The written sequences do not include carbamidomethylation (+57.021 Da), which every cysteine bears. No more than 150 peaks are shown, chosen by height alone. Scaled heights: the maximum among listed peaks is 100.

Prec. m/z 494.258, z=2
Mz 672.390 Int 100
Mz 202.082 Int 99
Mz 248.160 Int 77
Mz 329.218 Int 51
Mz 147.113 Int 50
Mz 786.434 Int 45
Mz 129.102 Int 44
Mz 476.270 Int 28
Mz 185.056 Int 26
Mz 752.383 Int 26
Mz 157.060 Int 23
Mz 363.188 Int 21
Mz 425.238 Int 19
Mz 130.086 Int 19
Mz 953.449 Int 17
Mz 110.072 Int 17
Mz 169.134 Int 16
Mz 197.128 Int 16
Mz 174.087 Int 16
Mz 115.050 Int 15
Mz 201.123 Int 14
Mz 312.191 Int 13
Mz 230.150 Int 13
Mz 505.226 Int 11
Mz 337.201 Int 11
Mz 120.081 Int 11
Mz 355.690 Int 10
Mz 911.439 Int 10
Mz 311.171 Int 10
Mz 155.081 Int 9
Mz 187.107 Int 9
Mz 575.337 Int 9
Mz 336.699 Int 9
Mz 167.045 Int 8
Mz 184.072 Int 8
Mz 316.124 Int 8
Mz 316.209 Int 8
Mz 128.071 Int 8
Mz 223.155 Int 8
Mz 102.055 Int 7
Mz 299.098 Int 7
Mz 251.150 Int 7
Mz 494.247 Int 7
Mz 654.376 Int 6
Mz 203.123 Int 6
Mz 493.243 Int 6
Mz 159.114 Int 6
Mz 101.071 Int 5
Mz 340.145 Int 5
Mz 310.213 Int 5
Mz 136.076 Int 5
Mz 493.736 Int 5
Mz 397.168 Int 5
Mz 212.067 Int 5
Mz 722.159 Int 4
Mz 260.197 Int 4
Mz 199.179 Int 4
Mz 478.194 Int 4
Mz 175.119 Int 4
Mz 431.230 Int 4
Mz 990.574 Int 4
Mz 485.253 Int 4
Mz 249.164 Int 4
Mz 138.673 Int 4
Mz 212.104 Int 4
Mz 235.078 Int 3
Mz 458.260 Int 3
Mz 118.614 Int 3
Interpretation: SNNPVLDTK (confidence 99%)
Mods: none
Theoretical neutral mass: 986.5033 Da
Share of listed intensity explained: 63%
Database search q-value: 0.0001
Taxon: Danio rerio
Residues the ladder does not order: S1-N2
Ions assigned: y6 (672.390), b2 (202.082), y2 (248.160), y1 (147.113), y7 (786.434), y1-H2O (129.102), y4 (476.270), b2-NH3 (185.056), y3 (363.188), PVLD internal (425.238), y1-NH3 (130.086), PV-CO internal (169.134), PV internal (197.128), a2 (174.087), y2-H2O (230.150), NPV internal (311.171), y5 (575.337), y6++ (336.699), b2-H2O (184.072), b3 (316.124), b3-NH3 (299.098), y6-H2O (654.376), PVL internal (310.213), precursor-H2O++ (485.253), y2 isotope (249.164), NP internal (212.104), y4-H2O (458.260)

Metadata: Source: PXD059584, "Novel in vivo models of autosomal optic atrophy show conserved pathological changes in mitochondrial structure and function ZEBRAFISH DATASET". The sample under study is from Danio rerio. Sample conditions: material: larval heads. Digestion enzyme: trypsin. Data were collected on Q Exactive. Peaks come from MaxQuant's processed lists, in which most multiply charged fragments are given as 1+.